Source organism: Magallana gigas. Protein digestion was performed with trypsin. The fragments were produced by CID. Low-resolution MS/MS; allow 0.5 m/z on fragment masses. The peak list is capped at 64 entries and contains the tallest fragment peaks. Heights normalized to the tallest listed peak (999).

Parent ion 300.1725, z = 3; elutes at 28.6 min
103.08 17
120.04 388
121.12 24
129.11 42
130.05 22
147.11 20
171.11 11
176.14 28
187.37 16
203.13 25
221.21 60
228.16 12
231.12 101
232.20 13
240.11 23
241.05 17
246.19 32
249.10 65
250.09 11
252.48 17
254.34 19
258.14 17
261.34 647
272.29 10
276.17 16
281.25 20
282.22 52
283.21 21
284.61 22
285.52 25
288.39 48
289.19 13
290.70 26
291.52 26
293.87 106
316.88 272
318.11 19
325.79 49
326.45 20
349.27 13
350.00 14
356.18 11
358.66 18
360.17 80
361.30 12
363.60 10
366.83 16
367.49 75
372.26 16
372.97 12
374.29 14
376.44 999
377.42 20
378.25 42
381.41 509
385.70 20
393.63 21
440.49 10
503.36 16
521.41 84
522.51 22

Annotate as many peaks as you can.
147.11 (y1); 246.19 (y2); 521.41 (y4); 261.34 (y4++); 325.79 (y5++); 376.44 (y6++); 249.10 (b2); 378.25 (b3); 316.88 (y5-H2O++); 231.12 (b2-H2O); 360.17 (b3-H2O); 221.21 (a2); 120.04 (Imm-F); 361.30 (b3-H2O iso1); 522.51 (y4 iso1)

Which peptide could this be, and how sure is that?
FTEFKVK
Assignment confidence: 0.99

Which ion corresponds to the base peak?
Peak at m/z 376.44, assigned y6++: the last 6 residues (TEFKVK), charge 2+.

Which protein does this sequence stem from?
Sushi, von Willebrand factor type A, EGF and pentraxin domain-containing protein 1 (A0A8W8JQB4), residues 489 to 495 (not unique: other genes encoding it, 1).